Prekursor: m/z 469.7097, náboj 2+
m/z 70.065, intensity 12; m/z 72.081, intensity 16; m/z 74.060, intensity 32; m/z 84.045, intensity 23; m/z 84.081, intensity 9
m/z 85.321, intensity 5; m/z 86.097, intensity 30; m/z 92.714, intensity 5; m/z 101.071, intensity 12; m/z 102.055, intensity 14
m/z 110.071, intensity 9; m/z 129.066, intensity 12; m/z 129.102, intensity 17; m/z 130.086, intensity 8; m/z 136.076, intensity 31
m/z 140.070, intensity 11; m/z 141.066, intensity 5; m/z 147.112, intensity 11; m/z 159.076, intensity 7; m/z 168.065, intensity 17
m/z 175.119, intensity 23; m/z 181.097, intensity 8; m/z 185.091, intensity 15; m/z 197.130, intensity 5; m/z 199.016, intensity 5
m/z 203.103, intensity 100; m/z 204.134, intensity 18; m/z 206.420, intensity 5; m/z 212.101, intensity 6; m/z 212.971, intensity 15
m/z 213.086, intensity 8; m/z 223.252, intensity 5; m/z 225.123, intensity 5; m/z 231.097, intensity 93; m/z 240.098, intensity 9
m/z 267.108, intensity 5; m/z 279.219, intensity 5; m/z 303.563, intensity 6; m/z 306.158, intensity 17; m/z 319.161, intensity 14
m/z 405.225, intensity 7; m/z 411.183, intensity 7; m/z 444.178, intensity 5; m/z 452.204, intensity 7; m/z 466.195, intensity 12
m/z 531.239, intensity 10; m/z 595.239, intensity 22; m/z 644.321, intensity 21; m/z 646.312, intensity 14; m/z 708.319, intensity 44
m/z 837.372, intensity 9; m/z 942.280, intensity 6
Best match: TEIEM[+15.9949]DGK
Chance of being right: 99%
Formula: C37H63N9O17S
Precursor error: -1.5 ppm
Explained intensity: 60%
Bonds covered: 7 of 7
Protein: Sodium/calcium exchanger 1 (SLC8A1, P48765)
Species: Bos taurus
Neutral mass: 937.405 Da
Residues whose order the peaks leave open: none
Fragment matches: 74.060 = a1, 84.045 = imm. E-H2O, 84.081 = imm. K-NH3, 86.097 = imm. L/I, 102.055 = imm. E, 129.102 = y1-H2O, 130.086 = y1-NH3, 147.112 = y1, 203.103 = a2, 204.134 = y2, 213.086 = b2-H2O, 231.097 = b2, 319.161 = y3, 466.195 = y4, 531.239 = y5-CH4SO, 595.239 = y5, 644.321 = y6-CH4SO, 708.319 = y6, 837.372 = y7

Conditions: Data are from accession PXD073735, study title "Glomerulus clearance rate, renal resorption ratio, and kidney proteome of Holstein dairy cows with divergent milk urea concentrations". Species sampled: Bos taurus. Experimental condition: strain: German Holstein; material: kidney cortex and medulla; medium: total mixed ration, 15% crude protein. The peptides come from proteins digested with trypsin. The mass spectrometer was Q Exactive HF.